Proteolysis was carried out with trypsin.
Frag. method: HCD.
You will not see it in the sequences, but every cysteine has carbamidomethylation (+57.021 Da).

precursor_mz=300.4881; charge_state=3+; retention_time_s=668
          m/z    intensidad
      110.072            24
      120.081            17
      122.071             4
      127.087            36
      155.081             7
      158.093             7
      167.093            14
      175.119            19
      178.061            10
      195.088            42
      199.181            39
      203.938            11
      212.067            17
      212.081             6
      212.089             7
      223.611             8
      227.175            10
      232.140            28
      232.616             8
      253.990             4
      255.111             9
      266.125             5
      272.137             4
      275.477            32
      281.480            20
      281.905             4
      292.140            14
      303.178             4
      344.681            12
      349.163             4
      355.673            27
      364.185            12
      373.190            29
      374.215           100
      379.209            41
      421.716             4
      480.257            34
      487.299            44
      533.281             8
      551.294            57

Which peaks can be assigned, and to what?
175.119,y1
232.140,y2
379.209,y3
480.257,y4
551.294,y5
344.681,y6^2+
373.190,y7^2+
421.716,y8^2+
281.480,y8^3+
155.081,b2
349.163,b4
158.093,y1-17
533.281,y5-18
364.185,y7-18^2+
127.087,a2
167.093,GH-28 internal
195.088,GH internal
266.125,GHA internal
292.140,PGH internal
110.072,immonium H
120.081,immonium F

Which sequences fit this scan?
GPGHATFGR [99%]